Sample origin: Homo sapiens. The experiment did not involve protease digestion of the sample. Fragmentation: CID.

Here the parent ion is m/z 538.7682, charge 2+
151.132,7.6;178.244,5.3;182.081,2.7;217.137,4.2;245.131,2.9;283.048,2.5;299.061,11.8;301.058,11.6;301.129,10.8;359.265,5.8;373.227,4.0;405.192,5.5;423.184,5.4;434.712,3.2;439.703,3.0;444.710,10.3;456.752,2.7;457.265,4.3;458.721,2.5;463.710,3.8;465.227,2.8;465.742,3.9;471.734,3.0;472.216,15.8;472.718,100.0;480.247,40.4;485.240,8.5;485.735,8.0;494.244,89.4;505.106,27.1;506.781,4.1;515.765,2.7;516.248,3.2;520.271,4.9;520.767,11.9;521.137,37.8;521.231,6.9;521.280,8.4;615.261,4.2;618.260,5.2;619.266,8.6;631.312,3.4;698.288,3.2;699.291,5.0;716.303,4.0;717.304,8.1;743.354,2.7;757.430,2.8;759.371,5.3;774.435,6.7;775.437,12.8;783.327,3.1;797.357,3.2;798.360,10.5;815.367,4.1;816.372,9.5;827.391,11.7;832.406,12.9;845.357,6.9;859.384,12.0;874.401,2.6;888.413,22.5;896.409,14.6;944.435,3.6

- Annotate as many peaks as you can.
  y7 832.41, b2 +ML 245.13, b3 +K 373.23, b5 +EE 631.31, b6 +Q 759.37, b7 +E 888.41, b7(2+) 444.71, b8(2+) +V 494.24, b4-NH3 485.24, b8-NH3(2+) 485.74, a2 217.14

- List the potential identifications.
  MLKEEQEVA [99%]
Further peaks fit a co-eluting peptide: YHTNAEVKL, charge 2, m/z 537.78; its peaks: b2 301.13, y3 359.27, b6 716.30, y7 774.44, b7 815.37